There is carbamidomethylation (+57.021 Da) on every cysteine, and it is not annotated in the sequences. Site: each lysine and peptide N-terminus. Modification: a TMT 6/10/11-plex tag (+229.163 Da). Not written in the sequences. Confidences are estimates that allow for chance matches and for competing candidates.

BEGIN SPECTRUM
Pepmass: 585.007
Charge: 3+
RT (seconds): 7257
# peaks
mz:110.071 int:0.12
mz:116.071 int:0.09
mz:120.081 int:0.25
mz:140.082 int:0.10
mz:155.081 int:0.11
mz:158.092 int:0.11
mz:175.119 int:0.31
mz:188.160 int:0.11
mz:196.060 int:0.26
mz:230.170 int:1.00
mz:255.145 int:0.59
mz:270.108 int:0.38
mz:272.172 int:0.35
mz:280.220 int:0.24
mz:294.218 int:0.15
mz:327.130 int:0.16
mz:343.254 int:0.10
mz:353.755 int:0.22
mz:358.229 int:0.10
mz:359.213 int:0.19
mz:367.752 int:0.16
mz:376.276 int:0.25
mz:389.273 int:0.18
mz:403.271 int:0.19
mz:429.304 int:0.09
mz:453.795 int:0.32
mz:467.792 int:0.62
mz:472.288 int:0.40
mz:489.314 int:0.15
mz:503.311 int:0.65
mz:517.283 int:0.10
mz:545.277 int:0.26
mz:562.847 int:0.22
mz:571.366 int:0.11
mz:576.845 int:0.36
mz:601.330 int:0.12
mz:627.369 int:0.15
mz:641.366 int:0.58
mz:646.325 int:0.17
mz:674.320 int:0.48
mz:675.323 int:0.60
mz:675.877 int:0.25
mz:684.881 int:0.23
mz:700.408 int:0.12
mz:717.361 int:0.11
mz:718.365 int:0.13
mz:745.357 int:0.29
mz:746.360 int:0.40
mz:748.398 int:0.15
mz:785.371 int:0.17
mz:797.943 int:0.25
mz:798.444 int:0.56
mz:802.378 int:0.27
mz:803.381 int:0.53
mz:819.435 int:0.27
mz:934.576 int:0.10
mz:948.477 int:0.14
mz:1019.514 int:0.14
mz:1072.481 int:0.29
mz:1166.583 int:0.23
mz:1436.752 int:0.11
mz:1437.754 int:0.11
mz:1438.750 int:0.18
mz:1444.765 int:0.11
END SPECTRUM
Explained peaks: y1 at 175.119, y2 at 272.172, y4 at 472.288, y5 at 601.330, y6 at 748.398, y7 at 819.435, y8 at 948.477, y9 at 1019.514, y10 at 1166.583, b1++ at 294.218, b2++ at 367.752, b3++ at 403.271, b4 at 934.576, b4++ at 467.792, b5++ at 503.311, b6++ at 576.845, b7++ at 641.366, b8++ at 684.881, y1-NH3 at 158.092, y2-NH3 at 255.145, b8-H2O++ at 675.877, imm(F) at 120.081, cleaved tag at 230.170
Match: KFAEAFESIPR, probability 99%
Modified residues: only the fixed ones
Theoretical neutral mass: 1751.9976 Da
Explained intensity: 45%
Backbone bonds with an ion: 10 of 10
Precursor neutral mass: 1751.999 Da
Order not fixed by the main ion series: none

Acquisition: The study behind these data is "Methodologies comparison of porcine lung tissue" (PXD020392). Sample from Sus scrofa domesticus. Sample details: material: lung tissue; tmt mix: control and hydrogen sulfide inhalation lung samples; fraction: fraction 4. Digestion was done with trypsin. MS instrument: Orbitrap Fusion Lumos | fragmentation: HCD.